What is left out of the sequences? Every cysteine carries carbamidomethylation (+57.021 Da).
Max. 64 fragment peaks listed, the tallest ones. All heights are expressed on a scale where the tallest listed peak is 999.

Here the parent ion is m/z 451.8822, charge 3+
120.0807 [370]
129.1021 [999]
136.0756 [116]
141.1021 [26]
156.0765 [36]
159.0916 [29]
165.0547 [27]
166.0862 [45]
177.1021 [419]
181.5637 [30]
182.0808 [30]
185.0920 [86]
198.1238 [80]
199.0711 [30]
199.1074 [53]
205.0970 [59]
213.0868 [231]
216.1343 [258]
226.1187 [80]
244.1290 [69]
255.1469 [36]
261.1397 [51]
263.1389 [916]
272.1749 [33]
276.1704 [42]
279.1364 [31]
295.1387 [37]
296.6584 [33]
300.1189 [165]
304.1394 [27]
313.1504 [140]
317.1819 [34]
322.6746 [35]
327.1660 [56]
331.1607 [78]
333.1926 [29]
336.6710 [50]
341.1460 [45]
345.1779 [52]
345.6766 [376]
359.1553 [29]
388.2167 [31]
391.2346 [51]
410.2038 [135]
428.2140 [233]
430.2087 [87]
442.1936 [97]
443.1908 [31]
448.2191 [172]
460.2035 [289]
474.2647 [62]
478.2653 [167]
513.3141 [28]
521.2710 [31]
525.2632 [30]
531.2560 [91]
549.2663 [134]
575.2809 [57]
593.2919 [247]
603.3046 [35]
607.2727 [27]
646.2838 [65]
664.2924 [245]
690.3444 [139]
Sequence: GFKDTDPDSKPF (prob. 99%)
Calculated monoisotopic mass: 1352.6248 Da | Precursor error: -0.1 ppm | Cleavages seen: 10 of 11 | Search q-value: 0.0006 | Measured neutral mass: 1352.625 Da | Order not shown by the fragments: G1-F2
Fragment annotation:
120.0807 [370] "Imm-F"
129.1021 [999] "?"
136.0756 [116] "?"
141.1021 [26] "?"
156.0765 [36] "?"
159.0916 [29] "?"
165.0547 [27] "?"
166.0862 [45] "y1"
177.1021 [419] "a2"
181.5637 [30] "?"
182.0808 [30] "?"
185.0920 [86] "DP-CO internal"
198.1238 [80] "SK-H2O internal"
199.0711 [30] "?"
199.1074 [53] "?"
205.0970 [59] "b2"
213.0868 [231] "DP internal"
216.1343 [258] "SK internal"
226.1187 [80] "?"
244.1290 [69] "KD internal"
255.1469 [36] "?"
261.1397 [51] "?"
263.1389 [916] "y2"
272.1749 [33] "?"
276.1704 [42] "FK internal"
279.1364 [31] "?"
295.1387 [37] "?"
296.6584 [33] "?"
300.1189 [165] "PDS internal"
304.1394 [27] "?"
313.1504 [140] "DSK-H2O internal"
317.1819 [34] "?"
322.6746 [35] "?"
327.1660 [56] "KDT-H2O internal"
331.1607 [78] "DSK internal"
333.1926 [29] "b3"
336.6710 [50] "y6-H2O++"
341.1460 [45] "?"
345.1779 [52] "KDT internal"
345.6766 [376] "y6++"
359.1553 [29] "?"
388.2167 [31] "?"
391.2346 [51] "y3"
410.2038 [135] "?"
428.2140 [233] "PDSK internal"
430.2087 [87] "b4-H2O"
442.1936 [97] "?"
443.1908 [31] "?"
448.2191 [172] "b4"
460.2035 [289] "KDTD internal"
474.2647 [62] "?"
478.2653 [167] "y4"
513.3141 [28] "?"
521.2710 [31] "a5"
525.2632 [30] "PDSKP internal"
531.2560 [91] "b5-H2O"
549.2663 [134] "b5"
575.2809 [57] "?"
593.2919 [247] "y5"
603.3046 [35] "?"
607.2727 [27] "?"
646.2838 [65] "b6-H2O"
664.2924 [245] "b6"
690.3444 [139] "y6"

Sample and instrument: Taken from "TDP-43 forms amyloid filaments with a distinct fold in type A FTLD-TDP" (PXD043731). The analysed material came from Homo sapiens. Peptides were generated by digestion with chymotrypsin. Mass spectrometer: Orbitrap Eclipse. Fragmentation method: HCD.